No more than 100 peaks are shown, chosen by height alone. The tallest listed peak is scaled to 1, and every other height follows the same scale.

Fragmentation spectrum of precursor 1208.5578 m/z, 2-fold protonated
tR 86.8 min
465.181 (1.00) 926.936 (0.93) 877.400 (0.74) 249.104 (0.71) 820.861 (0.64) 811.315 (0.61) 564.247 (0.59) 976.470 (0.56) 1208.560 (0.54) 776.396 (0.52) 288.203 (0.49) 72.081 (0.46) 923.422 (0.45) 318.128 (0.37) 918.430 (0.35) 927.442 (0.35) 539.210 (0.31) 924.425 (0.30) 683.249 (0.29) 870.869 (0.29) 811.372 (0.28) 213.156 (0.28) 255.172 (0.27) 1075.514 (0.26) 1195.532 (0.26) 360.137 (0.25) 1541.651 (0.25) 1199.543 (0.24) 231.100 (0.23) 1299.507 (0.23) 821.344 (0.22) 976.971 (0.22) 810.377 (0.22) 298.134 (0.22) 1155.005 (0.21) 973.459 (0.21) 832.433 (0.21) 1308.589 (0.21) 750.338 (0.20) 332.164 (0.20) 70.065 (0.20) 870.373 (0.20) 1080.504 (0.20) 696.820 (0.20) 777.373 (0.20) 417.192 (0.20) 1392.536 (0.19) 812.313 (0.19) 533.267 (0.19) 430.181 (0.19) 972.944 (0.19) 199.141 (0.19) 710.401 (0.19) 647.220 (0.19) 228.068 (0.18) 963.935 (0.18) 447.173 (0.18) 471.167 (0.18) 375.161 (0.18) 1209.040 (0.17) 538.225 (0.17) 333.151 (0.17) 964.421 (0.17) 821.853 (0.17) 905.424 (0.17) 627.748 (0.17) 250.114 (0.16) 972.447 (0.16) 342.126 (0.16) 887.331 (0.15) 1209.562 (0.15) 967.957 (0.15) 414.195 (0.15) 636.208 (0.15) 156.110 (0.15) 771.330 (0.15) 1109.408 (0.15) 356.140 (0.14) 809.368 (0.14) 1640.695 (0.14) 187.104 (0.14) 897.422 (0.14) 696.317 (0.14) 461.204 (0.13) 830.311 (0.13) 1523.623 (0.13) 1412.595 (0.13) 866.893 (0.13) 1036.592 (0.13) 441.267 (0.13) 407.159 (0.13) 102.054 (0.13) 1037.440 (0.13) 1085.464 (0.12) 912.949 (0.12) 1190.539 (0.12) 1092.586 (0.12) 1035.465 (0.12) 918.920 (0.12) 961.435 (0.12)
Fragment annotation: imm(P) 70.065, imm(V) 72.081, imm(E) 102.054, int(VV) 199.141, y2-H2O 231.100, y2 249.104, int(SET) 318.128, y3-H2O 360.137, int(PYGG) 375.161, int(GNIE) 414.195, int(VSET) 417.192, int(EVLV) 441.267, y4-H2O 447.173, y4 465.181, y5 564.247, b15++ 771.330, y7 776.396, b8 811.315, b8 M+1 812.313, b16++ 820.861, b17++ 877.400, b18-NH3++ 918.430, b18++ 926.936, b18++ M+1 927.442, b19-NH3++ 967.957, b19++ 976.470, b19++ M+1 976.971, b21-H2O++ 1075.514, prec-H2O++ 1199.543, prec++ 1208.560, b13 1299.507, b14 1412.595, b15-H2O 1523.623, b15 1541.651, b16 1640.695
Leading candidate: DASGHIDDPYGGNIEVLVVSETE - 90%
Modified residues: none; Theoretical neutral mass: 2415.1078 Da; Matched intensity: 50%; Bonds covered: 9 of 22; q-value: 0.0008; Protein: Uncharacterized protein (HFX_5226, I3R9Z8); Species: Haloferax mediterranei; Residues whose order the peaks leave open: D1-D8, P9-N13, S20-E21, T22-E23

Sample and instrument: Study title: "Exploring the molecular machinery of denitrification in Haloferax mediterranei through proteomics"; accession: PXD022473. Biological source: Haloferax mediterranei ATCC 33500. Recorded for this sample: strain: R-4 (ATCC 33500); material: membrane fraction (detergent micelles); genotype: wild type; treatment: anaerobic with 50 mM nitrate (denitrifying); time: 6 days anaerobic incubation; medium: 20% salt water with 0.5% yeast extract; extract: Triton X-100 solubilised membrane proteins; method: reversed-phase peptide LC, positive ESI QTOF, Auto MS/MS. Protein cleavage by trypsin. MS/MS fragmentation: CID.